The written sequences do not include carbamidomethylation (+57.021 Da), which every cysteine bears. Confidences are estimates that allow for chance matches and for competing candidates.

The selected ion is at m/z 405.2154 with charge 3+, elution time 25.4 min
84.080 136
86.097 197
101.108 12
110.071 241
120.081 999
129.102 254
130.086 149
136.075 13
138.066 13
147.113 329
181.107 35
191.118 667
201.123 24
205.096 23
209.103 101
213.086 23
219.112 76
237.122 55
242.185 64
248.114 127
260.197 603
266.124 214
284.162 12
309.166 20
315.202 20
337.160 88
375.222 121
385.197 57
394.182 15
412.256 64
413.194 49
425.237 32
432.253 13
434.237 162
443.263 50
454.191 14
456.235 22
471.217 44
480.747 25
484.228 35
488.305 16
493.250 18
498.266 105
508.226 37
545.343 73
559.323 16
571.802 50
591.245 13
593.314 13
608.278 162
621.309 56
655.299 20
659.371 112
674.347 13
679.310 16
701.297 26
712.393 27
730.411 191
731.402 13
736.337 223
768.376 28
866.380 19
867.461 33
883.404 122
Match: AFGAHAGNLN(deam)LK, probability 99%
Precursor error: -0.6 ppm
Observed mass: 1212.624 Da
Residues whose order the peaks leave open: G3-A4, G7-N8
Fragment assignments: 84.080 (imm(K-NH3)), 86.097 (imm(L/I)), 101.108 (imm(K)), 110.071 (imm(H)), 120.081 (imm(F)), 129.102 (y1-H2O), 130.086 (y1-NH3), 147.113 (y1), 181.107 (int AH-CO), 191.118 (a2), 205.096 (int FG), 209.103 (int AH), 219.112 (b2), 242.185 (y2-H2O), 260.197 (y2), 266.124 (int GAH), 337.160 (int GAHA), 375.222 (y3), 413.194 (int FGAH), 434.237 (y8²⁺), 456.235 (a5), 484.228 (b5), 488.305 (y4), 498.266 (y10²⁺), 571.802 (y11²⁺), 659.371 (y6), 730.411 (y7), 867.461 (y8)

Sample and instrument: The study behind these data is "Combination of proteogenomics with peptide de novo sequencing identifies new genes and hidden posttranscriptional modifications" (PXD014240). Biological source: Sordaria macrospora. Sample conditions: strain: R19027 (wild type); genotype: wild type; genome: PRJNA391581; material: mycelium; time: 7 days; medium: BMM liquid medium; method: trypsin digestion, pH 8. The peptides result from digestion with trypsin.